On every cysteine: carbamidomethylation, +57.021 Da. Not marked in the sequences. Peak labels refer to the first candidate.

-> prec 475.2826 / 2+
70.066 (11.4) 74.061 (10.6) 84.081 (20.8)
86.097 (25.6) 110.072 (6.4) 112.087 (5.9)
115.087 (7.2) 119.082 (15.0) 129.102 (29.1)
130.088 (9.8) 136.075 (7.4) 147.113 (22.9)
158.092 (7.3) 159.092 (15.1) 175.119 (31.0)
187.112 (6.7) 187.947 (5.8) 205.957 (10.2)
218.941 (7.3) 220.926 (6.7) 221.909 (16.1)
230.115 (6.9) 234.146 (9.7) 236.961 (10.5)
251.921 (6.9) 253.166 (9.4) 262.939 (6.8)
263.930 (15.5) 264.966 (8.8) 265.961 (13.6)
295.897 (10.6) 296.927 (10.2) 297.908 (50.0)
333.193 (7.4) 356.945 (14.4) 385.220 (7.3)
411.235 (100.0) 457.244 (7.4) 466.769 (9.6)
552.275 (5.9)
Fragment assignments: 84.081 (imm(K-NH3)), 86.097 (imm(L/I)), 112.087 (imm(R-NH3)), 129.102 (y_1-H2O), 130.088 (y_1-NH3), 136.075 (imm(Y)), 147.113 (y_1), 253.166 (b_2-NH3), 385.220 (b_3), 466.769 (parent-NH3^2+)
Hits:
- LRDVYRK (probable)
Mods: none
Molecular formula: C42H72N14O11
Monoisotopic mass: 948.5505 Da
Precursor mass error: +0.2 ppm
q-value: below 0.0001
From protein: ATP-dependent 6-phosphofructokinase, liver type (Pfkl, P12382)
Protein positions: 690-696
Observed mass: 948.551 Da

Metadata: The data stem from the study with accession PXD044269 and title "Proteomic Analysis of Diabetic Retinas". organism=Mus musculus. Experimental condition: strain: C57BL/6J; material: retina; extract: global proteome (no glycan enrichment). The sample was digested using trypsin. Note that the data were acquired on LTQ Orbitrap Velos with HCD fragmentation.